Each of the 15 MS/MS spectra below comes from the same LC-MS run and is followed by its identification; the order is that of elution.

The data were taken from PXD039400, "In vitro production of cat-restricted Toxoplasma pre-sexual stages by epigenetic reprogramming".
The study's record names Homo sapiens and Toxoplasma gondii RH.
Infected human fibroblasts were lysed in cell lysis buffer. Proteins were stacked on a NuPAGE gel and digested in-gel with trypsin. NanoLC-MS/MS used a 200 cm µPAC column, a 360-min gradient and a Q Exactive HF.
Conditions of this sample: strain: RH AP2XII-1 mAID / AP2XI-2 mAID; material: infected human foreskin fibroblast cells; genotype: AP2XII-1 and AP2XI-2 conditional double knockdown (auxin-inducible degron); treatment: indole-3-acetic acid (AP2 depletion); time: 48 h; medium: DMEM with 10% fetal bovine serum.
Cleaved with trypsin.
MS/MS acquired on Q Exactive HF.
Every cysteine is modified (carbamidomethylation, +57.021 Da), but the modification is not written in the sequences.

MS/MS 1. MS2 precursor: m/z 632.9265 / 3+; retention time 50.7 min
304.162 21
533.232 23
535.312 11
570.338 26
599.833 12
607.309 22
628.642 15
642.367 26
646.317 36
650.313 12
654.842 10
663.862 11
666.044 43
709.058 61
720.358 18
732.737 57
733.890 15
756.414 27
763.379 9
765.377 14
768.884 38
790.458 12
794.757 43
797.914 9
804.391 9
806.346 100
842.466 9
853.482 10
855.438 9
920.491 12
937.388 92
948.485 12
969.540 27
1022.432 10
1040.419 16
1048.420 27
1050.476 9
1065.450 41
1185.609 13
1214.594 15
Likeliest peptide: ANSAAECQQMCLNDER
Assignment confidence: highly likely, 90%
Alternative assignments: none
Mods: only the fixed ones | Chemical formula: C71H117N25O30S3 | Neutral mass: 1895.758 Da
Fragment assignments: {"y2": 304.162, "y4": 533.232, "y5": 646.317, "y6": 806.346, "y7": 937.388, "y8": 1065.450, "y8-NH3": 1048.420}

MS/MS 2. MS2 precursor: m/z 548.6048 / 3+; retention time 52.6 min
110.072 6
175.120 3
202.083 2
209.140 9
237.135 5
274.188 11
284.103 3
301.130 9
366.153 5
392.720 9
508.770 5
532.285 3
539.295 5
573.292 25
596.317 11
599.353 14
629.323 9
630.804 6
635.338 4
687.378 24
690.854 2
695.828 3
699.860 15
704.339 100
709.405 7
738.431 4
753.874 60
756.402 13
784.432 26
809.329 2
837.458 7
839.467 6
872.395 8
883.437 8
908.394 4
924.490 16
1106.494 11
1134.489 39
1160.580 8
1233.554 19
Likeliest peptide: HVFDECTRPVEVR
Assignment confidence: almost certain, 99%
Alternative assignments: none
Mods: only the fixed ones | Chemical formula: C70H110N22O22S | Source protein: RNA recognition motif domain-containing protein (BN1205_015220, B9PGV5) | Taxon: Toxoplasma gondii | Neutral mass: 1642.793 Da
Fragment assignments: {"y1": 175.120, "y2": 274.188, "y5": 599.353, "y8 2+": 508.770, "y9 2+": 573.292, "y10 2+": 630.804, "y11 2+": 704.339, "y12 2+": 753.874, "b2": 237.135, "y6-NH3": 738.431, "y11-NH3 2+": 695.828, "a2": 209.140, "imm. H": 110.072}

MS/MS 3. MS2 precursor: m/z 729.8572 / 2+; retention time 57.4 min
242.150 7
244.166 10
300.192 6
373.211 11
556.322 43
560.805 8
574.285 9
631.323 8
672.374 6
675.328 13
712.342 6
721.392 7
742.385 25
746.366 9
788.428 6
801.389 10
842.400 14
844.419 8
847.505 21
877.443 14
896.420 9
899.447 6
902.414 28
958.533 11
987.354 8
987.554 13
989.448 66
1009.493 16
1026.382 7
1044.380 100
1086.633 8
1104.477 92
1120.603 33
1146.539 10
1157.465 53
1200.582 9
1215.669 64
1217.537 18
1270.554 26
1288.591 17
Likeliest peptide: VAALDSCGEPGGLGR
Assignment confidence: almost certain, 99%
Alternative assignments: none
Mods: only the fixed ones | Chemical formula: C59H99N19O22S | Source protein: Cysteine repeat modular protein B (TGRH88_015880, A0A7J6KC99) | Taxon: Toxoplasma gondii | Neutral mass: 1457.700 Da
Fragment assignments: {"y6": 556.322, "y8": 742.385, "y9": 902.414, "y10": 989.448, "y11": 1104.477, "y13": 1288.591, "b3": 242.150}
Likely interfering peptide: KPLPDHVSIVEPK/2 at m/z 729.92, with y2 244.166, y3 373.211, b10 1086.633, y10 1120.603, b11 1215.669

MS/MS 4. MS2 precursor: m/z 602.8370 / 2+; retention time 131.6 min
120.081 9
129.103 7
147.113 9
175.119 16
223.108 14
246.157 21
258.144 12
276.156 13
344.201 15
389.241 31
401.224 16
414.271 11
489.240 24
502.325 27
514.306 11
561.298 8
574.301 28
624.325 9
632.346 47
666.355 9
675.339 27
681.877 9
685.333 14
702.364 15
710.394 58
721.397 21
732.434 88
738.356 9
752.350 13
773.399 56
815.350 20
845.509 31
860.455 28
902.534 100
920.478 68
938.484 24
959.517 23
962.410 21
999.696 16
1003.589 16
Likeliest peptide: GGSTGLMVIIEK
Assignment confidence: almost certain, 99%
Alternative assignments: none
Mods: none | Chemical formula: C52H93N13O17S | Source protein: protein-serine/threonine phosphatase (BN1205_027590, B6KRG7) | Taxon: Toxoplasma gondii | Neutral mass: 1203.659 Da
Fragment assignments: {"y1": 147.113, "y2": 276.156, "y3": 389.241, "y4": 502.325, "y6": 732.434, "y8": 902.534, "y9": 1003.589, "y1-H2O": 129.103, "y2-H2O": 258.144, "b8-H2O": 685.333, "internal LMV": 344.201, "internal GLMV": 401.224}

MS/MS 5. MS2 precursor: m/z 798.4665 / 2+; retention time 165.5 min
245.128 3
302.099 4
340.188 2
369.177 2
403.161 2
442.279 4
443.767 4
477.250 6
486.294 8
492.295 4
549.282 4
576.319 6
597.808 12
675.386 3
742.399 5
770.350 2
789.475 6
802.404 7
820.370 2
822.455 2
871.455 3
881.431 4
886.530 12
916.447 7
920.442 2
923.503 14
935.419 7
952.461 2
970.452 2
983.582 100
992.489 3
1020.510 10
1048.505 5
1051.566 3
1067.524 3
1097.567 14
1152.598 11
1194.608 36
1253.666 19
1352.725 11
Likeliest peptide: LEGSLLPPPHIPGIR
Assignment confidence: highly likely, 90%
Alternative assignments: none
Mods: none | Chemical formula: C74H122N20O19 | Source protein: Putative transmembrane protein (BN1205_036850, B9Q3L4) | Taxon: Toxoplasma gondii | Neutral mass: 1594.918 Da
Fragment assignments: {"y4": 442.279, "y7": 789.475, "y8": 886.530, "y8 2+": 443.767, "y9": 983.582, "y9 2+": 492.295, "b4-H2O": 369.177}
Likely interfering peptide: FPVTTQTFVVGCIK/2 at m/z 798.93, with b2 245.128, y4 477.250, y5 576.319, y6 675.386, y7 822.455, y8 923.503, y9 1051.566, y11 1253.666, y12 1352.725

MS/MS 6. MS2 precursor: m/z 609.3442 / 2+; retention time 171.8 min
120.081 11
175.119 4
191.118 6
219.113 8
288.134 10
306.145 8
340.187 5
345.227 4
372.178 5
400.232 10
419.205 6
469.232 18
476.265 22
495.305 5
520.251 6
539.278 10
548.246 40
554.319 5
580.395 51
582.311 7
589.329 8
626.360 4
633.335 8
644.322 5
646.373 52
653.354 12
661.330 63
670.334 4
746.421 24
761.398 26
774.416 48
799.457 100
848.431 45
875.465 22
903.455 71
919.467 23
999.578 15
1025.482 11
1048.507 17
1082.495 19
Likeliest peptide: FASLPIEELAK
Assignment confidence: highly likely, 90%
Alternative assignments: none
Mods: none | Chemical formula: C57H92N12O17 | Source protein: P-type sodium-transporting ATPase4 (ATP4, B9QMJ0) | Taxon: Toxoplasma gondii | Neutral mass: 1216.674 Da
Fragment assignments: {"y7": 799.457, "y7 2+": 400.232, "y9": 999.578, "b2": 219.113, "b3": 306.145, "b3-H2O": 288.134, "a2": 191.118, "internal PIE": 340.187, "internal IEE": 372.178, "internal PIEE": 469.232, "internal PIEEL": 582.311, "internal PIEELA": 653.354, "imm. F": 120.081}
Likely interfering peptide: RFDEILEASDGIMVAR/3 at m/z 607.98, with y1 175.119, y3 345.227, b3 419.205, y4 476.265, b4 548.246, y6 646.373, b5 661.330, y7 761.398, b6 774.416, y8 848.431, b7 903.455, y9 919.467, y10 1048.507

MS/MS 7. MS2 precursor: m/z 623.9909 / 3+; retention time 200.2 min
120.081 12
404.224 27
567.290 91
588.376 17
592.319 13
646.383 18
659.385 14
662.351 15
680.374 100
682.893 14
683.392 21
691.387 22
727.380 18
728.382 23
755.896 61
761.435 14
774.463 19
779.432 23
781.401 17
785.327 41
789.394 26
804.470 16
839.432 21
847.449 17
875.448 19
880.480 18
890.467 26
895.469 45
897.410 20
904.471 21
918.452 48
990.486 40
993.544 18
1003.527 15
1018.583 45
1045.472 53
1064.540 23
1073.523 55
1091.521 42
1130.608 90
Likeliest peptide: KELVEEFDTVLYATGR
Assignment confidence: highly likely, 90%
Alternative assignments: none
Mods: none | Chemical formula: C84H132N20O28 | Source protein: Thioredoxin reductase (BN1205_093780, B6KA42) | Taxon: Toxoplasma gondii | Neutral mass: 1868.951 Da
Fragment assignments: {"y4": 404.224, "y5": 567.290, "y6": 680.374, "y7": 779.432, "y8": 880.480, "b6": 728.382, "b7": 875.448, "b8": 990.486, "b9": 1091.521, "y6-H2O": 662.351, "y7-H2O": 761.435, "b9-H2O": 1073.523, "b15-H2O 2+": 839.432, "a7": 847.449, "imm. F": 120.081}

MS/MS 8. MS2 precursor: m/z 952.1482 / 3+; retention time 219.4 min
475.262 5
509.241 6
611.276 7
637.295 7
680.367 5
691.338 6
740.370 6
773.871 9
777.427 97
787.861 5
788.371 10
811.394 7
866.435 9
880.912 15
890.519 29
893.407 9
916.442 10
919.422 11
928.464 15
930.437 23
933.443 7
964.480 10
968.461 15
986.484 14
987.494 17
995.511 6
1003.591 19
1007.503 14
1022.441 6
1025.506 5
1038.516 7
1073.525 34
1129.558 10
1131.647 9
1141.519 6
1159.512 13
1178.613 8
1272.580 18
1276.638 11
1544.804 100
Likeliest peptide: ESSPVSLDLSSHAPGGSDGALLPYLSAAR
Assignment confidence: highly likely, 90%
Alternative assignments: none
Mods: none | Chemical formula: C123H196N34O44 | Source protein: Ubiquitin carboxyl-terminal hydrolase family 2 protein (TGRH88_014170, A0A7J6KAF6) | Taxon: Toxoplasma gondii | Neutral mass: 2853.423 Da
Fragment assignments: {"y6": 680.367, "y7": 777.427, "y8": 890.519, "y9": 1003.591, "y11": 1131.647, "y16": 1544.804, "b9": 928.464}

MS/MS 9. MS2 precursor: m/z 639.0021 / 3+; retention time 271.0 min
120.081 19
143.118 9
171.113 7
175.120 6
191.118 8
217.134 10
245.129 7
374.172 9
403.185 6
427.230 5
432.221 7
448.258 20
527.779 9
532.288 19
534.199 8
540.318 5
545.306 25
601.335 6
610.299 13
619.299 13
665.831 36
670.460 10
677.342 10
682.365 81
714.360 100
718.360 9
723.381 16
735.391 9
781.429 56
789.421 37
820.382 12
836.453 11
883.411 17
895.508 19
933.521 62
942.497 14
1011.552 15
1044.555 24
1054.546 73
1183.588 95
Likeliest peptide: AVIGFPFECLVHIQER
Assignment confidence: almost certain, 99%
Alternative assignments: none
Mods: only the fixed ones | Chemical formula: C88H135N23O23S | Source protein: ER-trafficking TRAPP I complex 85 kDa subunit (BN1205_031270, V4ZFK6) | Taxon: Toxoplasma gondii | Neutral mass: 1913.984 Da
Fragment assignments: {"y1": 175.120, "y3": 432.221, "y4": 545.306, "y5": 682.365, "y6": 781.429, "y8": 1054.546, "y8 2+": 527.779, "y9": 1183.588, "y10 2+": 665.831, "y11 2+": 714.360, "b2": 171.113, "a2": 143.118, "internal FP-CO": 217.134, "internal FP": 245.129, "internal PFE": 374.172, "internal PFEC": 534.199, "imm. F": 120.081}

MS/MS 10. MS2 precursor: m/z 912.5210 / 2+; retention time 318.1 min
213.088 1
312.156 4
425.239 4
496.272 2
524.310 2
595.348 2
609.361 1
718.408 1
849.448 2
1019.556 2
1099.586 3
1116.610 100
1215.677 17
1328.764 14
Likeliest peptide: ALPDVLVPGLMSIETLR
Assignment confidence: highly likely, 90%
Alternative assignments: none
Mods: none | Chemical formula: C82H142N20O24S | Neutral mass: 1823.027 Da
Fragment assignments: {"y6": 718.408, "y7": 849.448, "y9": 1019.556, "y10": 1116.610, "y11": 1215.677, "y12": 1328.764, "b5": 496.272, "b6": 609.361, "y10-NH3": 1099.586, "internal PD": 213.088, "internal PDV": 312.156, "internal LPDV": 425.239, "internal PDVLV": 524.310}

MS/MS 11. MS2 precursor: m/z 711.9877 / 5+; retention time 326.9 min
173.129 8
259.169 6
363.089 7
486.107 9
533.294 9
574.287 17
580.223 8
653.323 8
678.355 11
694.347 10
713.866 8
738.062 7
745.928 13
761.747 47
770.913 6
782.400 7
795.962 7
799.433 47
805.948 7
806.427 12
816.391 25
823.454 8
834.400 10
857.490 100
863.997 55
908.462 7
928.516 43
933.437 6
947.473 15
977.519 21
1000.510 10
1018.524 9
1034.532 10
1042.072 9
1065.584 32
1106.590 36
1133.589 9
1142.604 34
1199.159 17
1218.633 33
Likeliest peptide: SIGTGPASYLAAALAEENIHVGGVVLHAPYITVHK
Assignment confidence: highly likely, 90%
Alternative assignments: none
Mods: none | Chemical formula: C162H255N43O47 | Source protein: Hydrolase (BN1205_073210, V4YVG3) | Taxon: Toxoplasma gondii | Neutral mass: 3554.902 Da
Fragment assignments: {"y7": 857.490, "y8": 928.516, "y9": 1065.584, "y9 2+": 533.294, "y14 2+": 745.928, "y16 2+": 863.997, "y19 2+": 1042.072, "y20 2+": 1106.590, "y20 3+": 738.062, "y21 3+": 761.747, "y22 3+": 799.433, "b9": 834.400, "b10": 947.473, "b11": 1018.524, "y21-NH3 2+": 1133.589, "b8-H2O": 653.323, "b9-H2O": 816.391, "b11-H2O": 1000.510, "b13-H2O": 1142.604, "a2": 173.129}

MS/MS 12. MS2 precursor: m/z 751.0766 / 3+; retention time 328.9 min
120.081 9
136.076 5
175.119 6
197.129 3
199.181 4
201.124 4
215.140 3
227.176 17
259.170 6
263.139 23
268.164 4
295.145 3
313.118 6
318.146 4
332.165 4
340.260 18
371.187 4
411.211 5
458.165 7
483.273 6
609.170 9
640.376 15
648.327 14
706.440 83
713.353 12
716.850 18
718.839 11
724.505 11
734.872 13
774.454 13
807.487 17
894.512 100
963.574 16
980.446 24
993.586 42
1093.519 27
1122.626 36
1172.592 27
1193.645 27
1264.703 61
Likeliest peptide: GGTDLVM[Oxidation]ALLAAEVSTPALHLR
Assignment confidence: highly likely, 90%
Alternative assignments: none
Mods: oxidation on M7 | Chemical formula: C98H167N27O31S | Source protein: TLC domain-containing protein (BN1205_012750, A0A0F7UN74) | Taxon: Toxoplasma gondii | Neutral mass: 2250.208 Da
Fragment assignments: {"y1": 175.119, "y6": 706.440, "y7": 807.487, "y8": 894.512, "y9": 993.586, "y10": 1122.626, "y12": 1264.703, "b4-H2O": 313.118, "internal LL-CO": 199.181, "internal LL": 227.176, "internal M[Oxidation]AL": 332.165}

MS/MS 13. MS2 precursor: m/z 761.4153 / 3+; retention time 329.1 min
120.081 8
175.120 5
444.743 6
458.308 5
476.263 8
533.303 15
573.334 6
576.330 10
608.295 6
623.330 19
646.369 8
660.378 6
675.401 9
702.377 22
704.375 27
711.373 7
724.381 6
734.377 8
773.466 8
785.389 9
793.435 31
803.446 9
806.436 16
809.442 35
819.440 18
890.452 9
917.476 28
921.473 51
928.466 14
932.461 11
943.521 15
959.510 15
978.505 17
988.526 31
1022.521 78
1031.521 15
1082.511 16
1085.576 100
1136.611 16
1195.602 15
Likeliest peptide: AVPLHQFPVSALTDMVNTLTK
Assignment confidence: highly likely, 90%
Alternative assignments: none
Mods: none | Chemical formula: C103H168N26O30S | Neutral mass: 2281.224 Da
Fragment assignments: {"y5": 576.330, "y6": 675.401, "y7": 806.436, "y8": 921.473, "y9": 1022.521, "b6": 646.369, "b7": 793.435, "internal PLHQ": 476.263, "internal PLHQF": 623.330, "imm. F": 120.081}

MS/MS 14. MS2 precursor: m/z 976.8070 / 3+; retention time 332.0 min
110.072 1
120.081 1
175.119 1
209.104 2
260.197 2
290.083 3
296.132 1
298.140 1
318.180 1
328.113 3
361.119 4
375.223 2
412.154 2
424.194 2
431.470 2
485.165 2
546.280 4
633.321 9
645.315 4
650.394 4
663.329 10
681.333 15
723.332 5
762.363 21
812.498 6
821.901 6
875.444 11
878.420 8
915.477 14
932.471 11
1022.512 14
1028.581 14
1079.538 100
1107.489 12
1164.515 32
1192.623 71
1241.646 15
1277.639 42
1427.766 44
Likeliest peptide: LHNNTTPDDVGICEAVIGFLESNGDLK
Assignment confidence: highly likely, 90%
Alternative assignments: none
Mods: only the fixed ones | Chemical formula: C125H198N34O45S | Neutral mass: 2927.399 Da
Fragment assignments: {"y2": 260.197, "y3": 375.223, "y5": 546.280, "y6": 633.321, "y7": 762.363, "y8": 875.444, "y9": 1022.512, "y10": 1079.538, "y11": 1192.623, "b6": 681.333, "b10": 1107.489, "b11": 1164.515, "b6-H2O": 663.329, "internal CE": 290.083, "internal IGF": 318.180, "internal PDD": 328.113, "internal CEA": 361.119, "imm. H": 110.072, "imm. F": 120.081}

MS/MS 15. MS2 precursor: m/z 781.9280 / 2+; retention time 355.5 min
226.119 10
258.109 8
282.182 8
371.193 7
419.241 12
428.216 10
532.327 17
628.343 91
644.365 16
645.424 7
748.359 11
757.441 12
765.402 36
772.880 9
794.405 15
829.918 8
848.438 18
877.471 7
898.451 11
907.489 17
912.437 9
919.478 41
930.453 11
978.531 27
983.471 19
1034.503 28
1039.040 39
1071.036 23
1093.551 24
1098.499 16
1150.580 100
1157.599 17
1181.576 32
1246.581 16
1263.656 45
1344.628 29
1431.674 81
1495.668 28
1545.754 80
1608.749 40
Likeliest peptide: LSVIGDAIEEFLTR
Assignment confidence: highly likely, 90%
Alternative assignments: none
Mods: none | Chemical formula: C70H115N17O23 | Source protein: Methionine aminopeptidase (BN1205_009210, V4Z2H4) | Taxon: Toxoplasma gondii | Neutral mass: 1561.841 Da
Fragment assignments: {"y6": 794.405, "y7": 907.489, "y8": 978.531, "y9": 1093.551, "y10": 1150.580, "y11": 1263.656, "b3-H2O": 282.182}